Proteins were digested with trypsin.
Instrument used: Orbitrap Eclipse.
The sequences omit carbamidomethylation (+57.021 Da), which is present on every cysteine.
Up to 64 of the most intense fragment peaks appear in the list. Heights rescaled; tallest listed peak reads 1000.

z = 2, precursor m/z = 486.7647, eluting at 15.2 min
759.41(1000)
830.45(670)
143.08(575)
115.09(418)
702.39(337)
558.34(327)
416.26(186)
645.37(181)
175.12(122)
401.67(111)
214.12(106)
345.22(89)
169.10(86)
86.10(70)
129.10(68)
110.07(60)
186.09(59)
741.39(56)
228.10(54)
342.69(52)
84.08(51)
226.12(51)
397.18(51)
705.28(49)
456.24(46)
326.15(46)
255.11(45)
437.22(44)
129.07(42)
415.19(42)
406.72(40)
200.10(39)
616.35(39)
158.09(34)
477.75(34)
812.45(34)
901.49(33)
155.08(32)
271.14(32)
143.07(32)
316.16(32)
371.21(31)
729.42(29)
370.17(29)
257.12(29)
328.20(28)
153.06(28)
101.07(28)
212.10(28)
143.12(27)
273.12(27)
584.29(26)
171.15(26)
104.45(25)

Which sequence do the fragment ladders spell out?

The precursor appears at m/z 486.7647 with charge 2+; its neutral mass is 971.515 Da.

y series (read from the C-terminus; start 19.018, water plus a proton):
y1 175.12: +156.10 = R
y3 345.22: +170.10 = a gap, perhaps A + V, or G + L/I
y4 416.26: +71.04 = A
y6 558.34: +142.08 = a mass that would fit A + A
y7 645.37: +87.03 = S
y8 702.39: +57.02 = G
y9 759.41: +57.02 = G
y10 830.45: +71.04 = A
y11 901.49: +71.04 = A
The last y ion falls 71.03 short of MH+, which corresponds to A

The b ions, taken from the N-terminus, build up from a proton (1.007):
b2 143.08: +142.07 = a mass that would fit A + A
b3 214.12: +71.04 = A
b4 271.14: +57.02 = G
b6 415.19: +144.05 = a gap, perhaps G + S

These singly charged ions give only part of the sequence: AAAGGS[142.08]A[170.10]R.

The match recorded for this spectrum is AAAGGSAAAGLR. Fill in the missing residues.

142.08: AA, 142.074 by calculation
170.10: GL, 170.106 by calculation
Calculated mass 971.515 Da; observed 971.515 Da.

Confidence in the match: 99%
Interpreted peaks: 759.41 (y9), 830.45 (y10), 143.08 (b2), 115.09 (a2), 702.39 (y8), 558.34 (y6), 416.26 (y4), 645.37 (y7), 175.12 (y1), 214.12 (b3), 345.22 (y3), 86.10 (L/I immonium), 186.09 (int(AGG)), 741.39 (y9-H2O), 342.69 (y8-H2O++), 397.18 (b6-H2O), 129.07 (int(AG)), 415.19 (b6), 406.72 (y10-H2O++), 200.10 (int(AAG)), 158.09 (y1-NH3), 477.75 (precursor-H2O++), 901.49 (y11), 271.14 (b4), 371.21 (y9-H2O++), 257.12 (int(AAGG)), 328.20 (y3-NH3), 101.07 (int(AG-CO)), 273.12 (int(AGGS))